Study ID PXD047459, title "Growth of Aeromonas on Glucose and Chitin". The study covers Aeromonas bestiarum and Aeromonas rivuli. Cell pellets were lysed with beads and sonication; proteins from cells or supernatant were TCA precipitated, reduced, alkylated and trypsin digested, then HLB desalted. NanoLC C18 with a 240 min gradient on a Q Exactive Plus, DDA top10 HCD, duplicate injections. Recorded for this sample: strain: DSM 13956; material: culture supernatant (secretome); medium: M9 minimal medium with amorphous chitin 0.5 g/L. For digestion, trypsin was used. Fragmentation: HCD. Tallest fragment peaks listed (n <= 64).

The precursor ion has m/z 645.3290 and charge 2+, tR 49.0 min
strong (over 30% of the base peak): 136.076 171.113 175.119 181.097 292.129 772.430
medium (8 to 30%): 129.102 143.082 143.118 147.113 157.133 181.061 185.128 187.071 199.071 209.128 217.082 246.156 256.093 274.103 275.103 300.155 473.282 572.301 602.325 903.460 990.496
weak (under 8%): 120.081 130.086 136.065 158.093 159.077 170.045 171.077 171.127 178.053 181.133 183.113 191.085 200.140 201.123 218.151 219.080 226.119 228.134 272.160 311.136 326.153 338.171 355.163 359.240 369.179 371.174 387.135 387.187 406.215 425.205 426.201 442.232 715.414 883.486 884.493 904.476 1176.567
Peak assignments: 143.118 -> a2, 158.093 -> y1-17, 171.113 -> b2, 175.119 -> y1, 246.156 -> y2, 256.093 -> internal GES-18, 272.160 -> a3, 274.103 -> internal GES, 300.155 -> b3, 359.240 -> y3, 369.179 -> b4-18, 387.187 -> b4, 473.282 -> y4, 602.325 -> y5, 715.414 -> y6, 772.430 -> y7, 990.496 -> y9, 1176.567 -> y11
Top hit: LGESMGLENLAR
Est. probability: 0.99
Other possibilities: none
Mods: none
Calculated mass: 1288.6445 Da
Mass error: -0.8 ppm
Intensity explained: 37%
Bond coverage: 11 of 11